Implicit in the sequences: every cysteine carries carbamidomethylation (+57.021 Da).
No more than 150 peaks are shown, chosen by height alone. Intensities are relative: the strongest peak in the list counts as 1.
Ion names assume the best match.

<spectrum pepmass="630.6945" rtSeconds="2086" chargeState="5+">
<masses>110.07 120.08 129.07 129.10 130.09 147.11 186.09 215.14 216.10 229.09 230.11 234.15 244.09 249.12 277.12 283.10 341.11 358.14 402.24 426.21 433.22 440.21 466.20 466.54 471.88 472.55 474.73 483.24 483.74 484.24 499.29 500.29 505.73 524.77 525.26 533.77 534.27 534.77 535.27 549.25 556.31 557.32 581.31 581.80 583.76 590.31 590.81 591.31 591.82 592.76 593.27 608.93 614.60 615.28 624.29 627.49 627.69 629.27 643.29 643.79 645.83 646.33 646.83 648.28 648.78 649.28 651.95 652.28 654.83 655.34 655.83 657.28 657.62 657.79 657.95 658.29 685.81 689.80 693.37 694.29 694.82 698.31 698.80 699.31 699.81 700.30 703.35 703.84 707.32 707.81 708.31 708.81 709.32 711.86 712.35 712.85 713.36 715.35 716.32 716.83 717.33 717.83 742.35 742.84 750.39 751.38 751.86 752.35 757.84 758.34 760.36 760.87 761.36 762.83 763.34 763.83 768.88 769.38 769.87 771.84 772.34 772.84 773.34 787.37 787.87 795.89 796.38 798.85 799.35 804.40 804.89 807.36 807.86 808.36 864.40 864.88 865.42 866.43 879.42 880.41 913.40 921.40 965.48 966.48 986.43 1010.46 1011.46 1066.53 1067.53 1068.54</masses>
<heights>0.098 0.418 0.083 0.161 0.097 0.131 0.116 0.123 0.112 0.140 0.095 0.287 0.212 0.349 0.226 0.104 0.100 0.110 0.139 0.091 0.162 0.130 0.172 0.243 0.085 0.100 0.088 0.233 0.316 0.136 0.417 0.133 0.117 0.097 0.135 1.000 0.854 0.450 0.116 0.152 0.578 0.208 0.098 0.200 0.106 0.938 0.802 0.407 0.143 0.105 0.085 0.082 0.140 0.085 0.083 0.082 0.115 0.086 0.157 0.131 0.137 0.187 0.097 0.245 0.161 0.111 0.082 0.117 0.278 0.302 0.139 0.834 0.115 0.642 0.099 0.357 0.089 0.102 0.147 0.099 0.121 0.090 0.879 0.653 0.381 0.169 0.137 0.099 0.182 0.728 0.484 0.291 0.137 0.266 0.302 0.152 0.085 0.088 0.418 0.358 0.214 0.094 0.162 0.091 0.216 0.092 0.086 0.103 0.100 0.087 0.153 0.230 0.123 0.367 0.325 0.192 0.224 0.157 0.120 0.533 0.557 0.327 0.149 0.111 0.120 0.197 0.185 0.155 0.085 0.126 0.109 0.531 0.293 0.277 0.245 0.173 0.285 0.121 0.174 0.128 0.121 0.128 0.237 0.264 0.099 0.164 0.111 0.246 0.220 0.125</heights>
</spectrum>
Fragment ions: 147.11 y1, 234.15 y2, 402.24 y4, 499.29 y5, 556.31 y6, 693.37 y7, 750.39 y8, 965.48 y10, 483.24 y10²⁺, 1066.53 y11, 533.77 y11²⁺, 590.31 y12²⁺, 654.83 y13²⁺, 711.86 y14²⁺, 768.88 y15²⁺, 804.40 y16²⁺, 277.12 b2, 742.35 b6, 879.42 b7, 440.21 b7²⁺, 1010.46 b8, 505.73 b8²⁺, 549.25 b9²⁺, 592.76 b10²⁺, 657.28 b11²⁺, 707.81 b12²⁺, 771.84 b13²⁺, 807.36 b14²⁺, 921.40 b16²⁺, 614.60 b16³⁺, 129.10 y1-H2O, 130.09 y1-NH3, 474.73 y10-NH3²⁺, 524.77 y11-H2O²⁺, 525.26 y11-NH3²⁺, 581.31 y12-H2O²⁺, 581.80 y12-NH3²⁺, 645.83 y13-H2O²⁺, 703.35 y14-NH3²⁺, 760.36 y15-NH3²⁺, 795.89 y16-NH3²⁺, 583.76 b10-H2O²⁺, 648.28 b11-H2O²⁺, 698.80 b12-H2O²⁺, 762.83 b13-H2O²⁺, 798.85 b14-NH3²⁺, 249.12 a2, 186.09 int. AN, 215.14 int. LT, 216.10 int. QS, 229.09 int. NN, 230.11 int. TQ, 244.09 int. NE, 358.14 int. NNE, 110.07 imm H, 120.08 imm F, 500.29 y5 M+1, 534.27 y11²⁺ M+1, 534.77 y11²⁺ M+2, 535.27 y11²⁺ M+3, 557.32 y6 M+1, 590.81 y12²⁺ M+1, 591.31 y12²⁺ M+2, 591.82 y12²⁺ M+3, 593.27 b10²⁺ M+1, 648.78 b11-H2O²⁺ M+1, 649.28 b11-H2O²⁺ M+2, 655.34 y13²⁺ M+1, 655.83 y13²⁺ M+2, 657.79 b11²⁺ M+1, 658.29 b11²⁺ M+2, 699.31 b12-H2O²⁺ M+1, 699.81 b12-H2O²⁺ M+2, 700.30 b12-H2O²⁺ M+3, 708.31 b12²⁺ M+1, 708.81 b12²⁺ M+2, 709.32 b12²⁺ M+3, 712.35 y14²⁺ M+1, 712.85 y14²⁺ M+2, 713.36 y14²⁺ M+3, 760.87 y15-NH3²⁺ M+1, 763.34 b13-H2O²⁺ M+1, 763.83 b13-H2O²⁺ M+2, 769.38 y15²⁺ M+1, 769.87 y15²⁺ M+2, 772.34 b13²⁺ M+1, 772.84 b13²⁺ M+2, 773.34 b13²⁺ M+3, 799.35 b14-NH3²⁺ M+1, 807.86 b14²⁺ M+1, 808.36 b14²⁺ M+2, 1011.46 b8 M+1, 1067.53 y11 M+1, 1068.54 y11 M+2
Top hit: FEQSHLHMSSETQANNELTTNGHGPPASK (0.99)
PTMs: none | Formula: C131H201N41O48S | Error: +2.9 ppm | Bonds covered: 22 of 28 | Source protein: DNA polymerase delta subunit 3 (POLD3, Q15054) | Position in protein: 155-183 | Taxon: Homo sapiens

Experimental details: Species sampled: Homo sapiens. The proteins had been digested by trypsin. Precursors were fragmented using HCD.